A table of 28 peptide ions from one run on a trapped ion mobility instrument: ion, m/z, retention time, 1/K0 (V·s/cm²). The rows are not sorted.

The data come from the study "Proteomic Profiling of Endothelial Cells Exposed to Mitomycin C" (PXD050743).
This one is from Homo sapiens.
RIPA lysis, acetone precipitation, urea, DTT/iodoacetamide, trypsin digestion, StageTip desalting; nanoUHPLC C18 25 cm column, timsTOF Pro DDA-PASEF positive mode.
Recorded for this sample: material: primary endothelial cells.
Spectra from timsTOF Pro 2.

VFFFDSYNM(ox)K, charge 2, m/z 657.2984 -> 1/K0 0.957, RT 42.8 min
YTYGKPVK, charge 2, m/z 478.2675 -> 1/K0 0.827, RT 8.0 min
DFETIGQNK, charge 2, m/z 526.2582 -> 1/K0 0.851, RT 15.6 min
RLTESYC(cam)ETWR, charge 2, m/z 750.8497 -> 1/K0 1.018, RT 17.6 min
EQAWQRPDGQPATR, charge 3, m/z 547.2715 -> 1/K0 0.816, RT 11.4 min
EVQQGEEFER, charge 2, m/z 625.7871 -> 1/K0 0.943, RT 10.9 min
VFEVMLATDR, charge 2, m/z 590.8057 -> 1/K0 0.913, RT 38.4 min
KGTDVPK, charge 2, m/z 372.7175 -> 1/K0 0.742, RT 4.1 min
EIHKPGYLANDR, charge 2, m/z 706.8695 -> 1/K0 0.981, RT 10.2 min
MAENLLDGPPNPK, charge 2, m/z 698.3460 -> 1/K0 0.978, RT 47.1 min
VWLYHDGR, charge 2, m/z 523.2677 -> 1/K0 0.888, RT 18.0 min
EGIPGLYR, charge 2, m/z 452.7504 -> 1/K0 0.792, RT 26.5 min
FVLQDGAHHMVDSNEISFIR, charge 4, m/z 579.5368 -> 1/K0 0.905, RT 42.2 min
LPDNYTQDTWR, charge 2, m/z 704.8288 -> 1/K0 0.988, RT 23.5 min
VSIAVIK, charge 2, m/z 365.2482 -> 1/K0 0.719, RT 24.3 min
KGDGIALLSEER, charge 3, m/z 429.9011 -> 1/K0 0.739, RT 24.4 min
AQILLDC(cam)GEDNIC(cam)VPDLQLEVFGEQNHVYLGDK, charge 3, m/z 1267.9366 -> 1/K0 1.169, RT 59.6 min
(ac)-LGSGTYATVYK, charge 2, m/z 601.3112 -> 1/K0 0.909, RT 19.5 min
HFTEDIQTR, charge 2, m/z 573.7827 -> 1/K0 0.914, RT 11.2 min
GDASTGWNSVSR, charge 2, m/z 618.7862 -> 1/K0 0.919, RT 13.7 min
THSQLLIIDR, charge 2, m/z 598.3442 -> 1/K0 0.919, RT 25.6 min
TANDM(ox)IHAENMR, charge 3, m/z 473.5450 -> 1/K0 0.819, RT 9.3 min
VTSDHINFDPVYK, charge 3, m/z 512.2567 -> 1/K0 0.822, RT 27.4 min
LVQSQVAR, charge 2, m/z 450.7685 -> 1/K0 0.787, RT 8.5 min
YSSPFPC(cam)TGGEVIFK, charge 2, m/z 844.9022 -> 1/K0 1.053, RT 45.6 min
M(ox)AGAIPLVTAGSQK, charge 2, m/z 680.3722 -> 1/K0 0.969, RT 27.6 min
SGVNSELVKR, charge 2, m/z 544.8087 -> 1/K0 0.891, RT 10.1 min
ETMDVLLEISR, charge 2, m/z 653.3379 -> 1/K0 0.947, RT 49.2 min